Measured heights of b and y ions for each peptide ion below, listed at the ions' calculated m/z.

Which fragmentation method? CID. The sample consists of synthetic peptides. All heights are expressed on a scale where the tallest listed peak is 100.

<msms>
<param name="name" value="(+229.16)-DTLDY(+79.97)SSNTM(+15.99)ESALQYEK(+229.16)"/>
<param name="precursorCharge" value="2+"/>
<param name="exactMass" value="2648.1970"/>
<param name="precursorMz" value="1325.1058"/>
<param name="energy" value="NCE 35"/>
<mzs>376.2757 446.2448 505.3183 559.3289 668.3817 672.3394 674.3558 722.8632 779.8846 796.4402 909.5243 917.3855 980.5614 988.4315 1004.4175 1045.9449 1067.5934 1091.4496 1102.4871 1153.0109 1196.6360 1205.4924 1306.5402 1343.6714 1444.7191 1453.5756 1558.7621 1582.6182 1645.7941 1669.6501 1732.8260 1740.6873 1853.7714 1975.8557 1981.8300</mzs>
<intensities>20 8 14 13 34 5 92 2 14 40 28 27 33 6 11 13 72 11 9 13 38 27 100 14 9 5 9 24 8 10 10 6 16 33 15</intensities>
<ion>"y1" "b2" "y2" "b3" "y3" "y9++" "b4" "y10++" "y11++" "y4" "y5" "b5" "y6" "y14++" "b6" "y15++" "y7" "b7" "y16++" "y17++" "y8" "b8" "b9" "y9" "y10" "b10" "y11" "b11" "y12" "b12" "y13" "b13" "b14" "y14" "b15"</ion>
</msms>

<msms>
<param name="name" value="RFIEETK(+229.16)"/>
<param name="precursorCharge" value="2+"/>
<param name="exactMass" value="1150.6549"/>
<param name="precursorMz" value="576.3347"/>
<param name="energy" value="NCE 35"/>
<mzs>304.1768 376.2757 417.2609 477.3234 498.2842 546.3035 606.3660 675.3461 735.4086 776.3937 848.4927 995.5611</mzs>
<intensities>6 31 5 74 7 74 65 41 20 10 22 100</intensities>
<ion>"b2" "y1" "b3" "y2" "y6++" "b4" "y3" "b5" "y4" "b6" "y5" "y6"</ion>
</msms>

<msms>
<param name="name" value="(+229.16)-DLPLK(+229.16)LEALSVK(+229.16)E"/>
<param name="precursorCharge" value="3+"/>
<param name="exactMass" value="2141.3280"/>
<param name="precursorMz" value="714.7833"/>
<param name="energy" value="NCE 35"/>
<mzs>345.1971 346.2130 458.2812 505.3183 513.3416 555.3340 569.8837 604.3867 634.4049 668.4180 669.9235 691.4188 726.4655 737.9659 769.9816 794.5079 804.5028 819.5157 843.0343 875.5400 899.5764 1004.5825 1025.6759 1117.6666 1267.8026 1338.8397 1451.9238</mzs>
<intensities>35 4 20 21 33 10 28 14 100 7 73 32 29 10 34 3 23 6 76 41 60 11 3 12 3 2 3</intensities>
<ion>"b1" "y4++" "b2" "y2" "b5++" "b3" "b6++" "y3" "b7++" "b4" "b8++" "y4" "b9++" "y9++" "b10++" "y10++" "y5" "b11++" "y11++" "y6" "y12++" "y7" "b5" "y8" "b7" "b8" "b9"</ion>
</msms>

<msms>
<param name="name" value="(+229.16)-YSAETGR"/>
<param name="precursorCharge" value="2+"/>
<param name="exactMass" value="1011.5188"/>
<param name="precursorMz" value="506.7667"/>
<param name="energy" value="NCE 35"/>
<mzs>175.1190 231.6190 232.1404 333.1881 393.2336 462.2307 480.2656 533.2678 551.3027 620.2998 680.3453 781.3929 838.4144</mzs>
<intensities>12 2 2 70 16 5 16 9 18 29 100 20 21</intensities>
<ion>"y1" "y4++" "y2" "y3" "b1" "y4" "b2" "y5" "b3" "y6" "b4" "b5" "b6"</ion>
</msms>

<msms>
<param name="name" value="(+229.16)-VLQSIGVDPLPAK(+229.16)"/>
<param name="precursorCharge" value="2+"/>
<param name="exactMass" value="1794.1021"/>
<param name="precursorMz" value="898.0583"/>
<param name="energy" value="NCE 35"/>
<mzs>329.2386 376.2757 442.3227 447.3128 544.3656 570.3813 657.4497 754.5024 770.4974 827.5188 869.5294 926.5872 968.5978 1025.6193 1041.6141 1138.6670 1225.7354 1251.7510 1353.7939 1419.8409 1466.8781</mzs>
<intensities>4 9 6 1 38 10 12 100 17 10 14 16 3 16 88 5 7 16 3 3 4</intensities>
<ion>"b1" "y1" "b2" "y2" "y3" "b3" "y4" "y5" "b5" "b6" "y6" "b7" "y7" "y8" "b8" "b9" "y10" "b10" "y11" "b12" "y12"</ion>
</msms>

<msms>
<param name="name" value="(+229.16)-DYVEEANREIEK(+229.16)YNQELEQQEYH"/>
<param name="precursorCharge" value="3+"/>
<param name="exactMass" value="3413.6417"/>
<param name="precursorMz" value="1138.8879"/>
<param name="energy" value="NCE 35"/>
<mzs>345.1971 508.2605 576.2413 603.8013 607.3289 668.3226 704.2998 724.8646 736.3715 789.3859 833.3424 865.4141 919.4495 936.4512 946.4265 968.0148 983.9708 1040.5128 1049.5465 1050.4941 1075.4691 1106.5680 1170.5973 1183.0847 1206.5952 1235.1185 1240.1062 1275.6248 1291.6605 1317.5706 1335.6378 1340.1460 1356.1819 1404.6674 1420.2112 1448.7219 1454.2015 1480.6339 1484.2405 1535.7332 1548.7617 1577.7645 1630.2935 1837.8918</mzs>
<intensities>8 11 3 6 11 11 6 6 22 33 6 25 6 8 17 14 14 3 28 6 14 17 25 6 6 39 6 31 36 8 8 11 100 14 42 6 11 6 39 53 86 14 86 6</intensities>
<ion>"b1" "b2" "y4" "b8++" "b3" "b9++" "y5" "b10++" "b4" "b11++" "y6" "b5" "y12++" "b6" "y7" "b12++" "y13++" "y14++" "b13++" "b7" "y8" "b14++" "b15++" "y16++" "b8" "b16++" "y17++" "y18++" "b17++" "y10" "b9" "y19++" "b18++" "y20++" "b19++" "b10" "y21++" "y11" "b20++" "y22++" "b21++" "b11" "b22++" "y12"</ion>
</msms>

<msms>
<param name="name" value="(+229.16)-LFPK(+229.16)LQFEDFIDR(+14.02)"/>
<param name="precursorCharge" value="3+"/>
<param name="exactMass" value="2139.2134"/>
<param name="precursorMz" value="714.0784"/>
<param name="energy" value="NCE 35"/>
<mzs>343.2543 472.8203 490.3227 529.3624 542.2589 564.3140 587.3754 593.3916 598.8010 666.9258 679.3409 731.4471 777.4299 788.9606 808.3835 825.9563 862.4948 899.4905 919.0369 944.6334 955.4520 976.5503 1057.7174 1083.5105 1185.7760 1196.5946 1797.9736</mzs>
<intensities>18 10 16 12 2 40 2 24 3 11 11 15 2 100 5 45 23 40 13 2 18 98 1 3 2 3 1</intensities>
<ion>"b1" "b4++" "b2" "b5++" "y8++" "y4" "b3" "b6++" "y9++" "b7++" "y5" "b8++" "y10++" "b9++" "y6" "y11++" "b10++" "y12++" "b11++" "b4" "y7" "b12++" "b5" "y8" "b6" "y9" "y12"</ion>
</msms>

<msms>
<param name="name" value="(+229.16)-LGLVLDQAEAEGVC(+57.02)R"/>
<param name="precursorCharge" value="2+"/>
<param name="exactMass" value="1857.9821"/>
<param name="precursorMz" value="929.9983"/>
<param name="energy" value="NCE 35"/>
<mzs>335.1496 343.2543 400.2757 491.2395 513.3598 567.7458 612.4282 620.2820 673.8221 691.3192 725.5123 730.3641 758.8749 820.3618 840.5392 891.3989 968.5978 1019.4575 1039.6349 1134.4844 1168.6775 1239.7146 1247.5685 1346.6368 1368.7572 1425.7787 1459.7209 1516.7424 1524.8470 1684.8777</mzs>
<intensities>3 15 20 30 38 1 40 7 2 29 25 3 2 13 100 15 14 69 12 27 30 9 41 25 28 5 7 28 8 8</intensities>
<ion>"y2" "b1" "b2" "y4" "b3" "y10++" "b4" "y5" "y12++" "y6" "b5" "y13++" "y14++" "y7" "b6" "y8" "b7" "y9" "b8" "y10" "b9" "b10" "y11" "y12" "b11" "b12" "y13" "y14" "b13" "b14"</ion>
</msms>

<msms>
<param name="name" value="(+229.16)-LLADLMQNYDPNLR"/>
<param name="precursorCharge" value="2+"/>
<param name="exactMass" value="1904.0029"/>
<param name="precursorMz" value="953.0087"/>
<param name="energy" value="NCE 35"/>
<mzs>343.2543 456.3383 499.2987 527.3754 614.3256 642.4024 755.4865 777.3890 886.5269 891.4319 1014.5855 1019.4905 1128.6284 1150.5310 1263.6150 1291.6918 1378.6420 1406.7188 1449.6791 1562.7632 1730.8984</mzs>
<intensities>7 8 100 7 3 39 13 1 11 4 8 6 7 8 30 6 7 93 8 8 1</intensities>
<ion>"b1" "b2" "y4" "b3" "y5" "b4" "b5" "y6" "b6" "y7" "b7" "y8" "b8" "y9" "y10" "b9" "y11" "b10" "y12" "y13" "b13"</ion>
</msms>

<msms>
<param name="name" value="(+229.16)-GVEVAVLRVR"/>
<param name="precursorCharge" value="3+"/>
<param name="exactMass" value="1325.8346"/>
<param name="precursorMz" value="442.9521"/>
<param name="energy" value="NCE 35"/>
<mzs>175.1190 272.1899 274.1874 287.1917 321.7241 357.2427 386.2601 406.7769 430.2885 471.2982 515.3027 520.8324 527.3345 543.3726 576.8687 614.3711 642.4410 685.4082 713.4781 784.4766 897.5607</mzs>
<intensities>20 4 8 2 7 8 11 100 5 4 70 2 50 11 29 32 6 30 5 8 2</intensities>
<ion>"y1" "y4++" "y2" "b1" "y5++" "y6++" "b2" "y7++" "y3" "y8++" "b3" "y9++" "b8++" "y4" "b9++" "b4" "y5" "b5" "y6" "b6" "b7"</ion>
</msms>